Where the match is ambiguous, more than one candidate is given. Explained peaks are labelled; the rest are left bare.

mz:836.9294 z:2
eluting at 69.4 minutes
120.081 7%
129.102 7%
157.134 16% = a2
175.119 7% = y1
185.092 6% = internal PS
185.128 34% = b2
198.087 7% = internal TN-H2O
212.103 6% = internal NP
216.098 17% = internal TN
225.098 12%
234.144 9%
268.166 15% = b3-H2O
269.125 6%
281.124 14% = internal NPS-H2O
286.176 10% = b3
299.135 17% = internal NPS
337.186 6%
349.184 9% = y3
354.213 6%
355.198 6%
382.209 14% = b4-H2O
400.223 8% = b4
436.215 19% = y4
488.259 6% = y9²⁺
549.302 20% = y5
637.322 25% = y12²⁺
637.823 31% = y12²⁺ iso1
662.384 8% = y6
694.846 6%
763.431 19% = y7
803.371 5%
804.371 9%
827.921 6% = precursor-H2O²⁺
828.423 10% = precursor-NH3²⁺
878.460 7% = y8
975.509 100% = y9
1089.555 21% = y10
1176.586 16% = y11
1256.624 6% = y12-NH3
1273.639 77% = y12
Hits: {"IATNPSNPDTILSSSR": 0.99}
PTMs: none
Intensity explained: 87%
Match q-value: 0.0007
From protein: Small ribosomal subunit protein RACK1 (NEMVEDRAFT_v1g167953, A7S9A5)
Position in protein: 21-36
Taxon: Nematostella vectensis
Precursor neutral mass: 1671.844 Da
Cleavage: one end was not made by the enzyme
Order not shown by the fragments: I1-A2

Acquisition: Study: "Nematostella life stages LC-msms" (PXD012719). Taxon: Nematostella vectensis. Proteins were proteolysed with trypsin. Instrument and fragmentation method: Q Exactive, HCD.